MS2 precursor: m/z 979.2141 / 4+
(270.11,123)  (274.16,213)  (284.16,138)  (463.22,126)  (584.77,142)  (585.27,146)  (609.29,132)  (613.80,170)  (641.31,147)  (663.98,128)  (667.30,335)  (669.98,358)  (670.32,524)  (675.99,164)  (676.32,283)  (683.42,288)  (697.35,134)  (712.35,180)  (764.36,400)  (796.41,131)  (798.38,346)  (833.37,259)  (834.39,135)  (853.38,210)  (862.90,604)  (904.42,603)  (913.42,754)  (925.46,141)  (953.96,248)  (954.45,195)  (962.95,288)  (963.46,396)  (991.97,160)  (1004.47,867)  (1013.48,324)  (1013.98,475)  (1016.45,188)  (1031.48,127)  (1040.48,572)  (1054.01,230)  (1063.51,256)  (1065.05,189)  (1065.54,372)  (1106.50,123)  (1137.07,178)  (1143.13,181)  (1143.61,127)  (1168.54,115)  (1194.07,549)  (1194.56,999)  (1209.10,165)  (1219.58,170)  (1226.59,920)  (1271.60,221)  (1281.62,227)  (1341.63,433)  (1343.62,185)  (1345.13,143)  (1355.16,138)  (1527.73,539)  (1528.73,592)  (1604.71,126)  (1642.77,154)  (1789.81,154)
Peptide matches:
#1 RDTPAEYPTHIAAGDETVTVFDPGFPLYWHVEDPA | confident, 99%
PTMs: none; Error: +0.0 ppm; Intensity explained: 72%; Backbone bonds with an ion: 18 of 34; Source protein: Dihydroorotase (pyrC, A1BAI7); Species: Paracoccus denitrificans; Neutral mass: 3912.827 Da
Annotated peaks: 667.30 y6, 853.38 y7, 1016.45 y8, 1226.59 y10, 613.80 y10^2+, 1527.73 y13, 764.36 y13^2+, 1642.77 y14, 1789.81 y15, 670.32 b6, 833.37 b7, 1031.48 b9, 1168.54 b10, 584.77 b10^2+, 1281.62 b11, 641.31 b11^2+, 712.35 b13^2+, 798.38 b15^2+, 862.90 b16^2+, 913.42 b17^2+, 609.29 b17^3+, 962.95 b18^2+, 1013.48 b19^2+, 675.99 b19^3+, 1194.07 b22^2+, 904.42 b17-H2O^2+, 953.96 b18-H2O^2+, 954.45 b18-NH3^2+, 1004.47 b19-H2O^2+, 1054.01 b20-H2O^2+, 270.11 internal DPG, 463.22 internal TVFD, 697.35 internal PLYWH, 796.41 internal PLYWHV, 585.27 b10^2+ 13C, 676.32 b19^3+ 13C, 963.46 b18^2+ 13C, 1013.98 b19^2+ 13C, 1194.56 b22^2+ 13C, 1528.73 y13 13C

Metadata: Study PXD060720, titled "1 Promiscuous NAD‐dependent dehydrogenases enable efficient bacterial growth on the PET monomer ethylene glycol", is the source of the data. The origin of the sample is Paracoccus denitrificans SD1. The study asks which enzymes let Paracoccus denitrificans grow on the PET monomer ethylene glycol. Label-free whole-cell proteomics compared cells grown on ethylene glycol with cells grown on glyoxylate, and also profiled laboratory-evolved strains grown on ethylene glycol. The sample: material: cells. Protease: trypsin. The mass spectrometer used was Orbitrap Exploris 480, with HCD as the fragmentation method.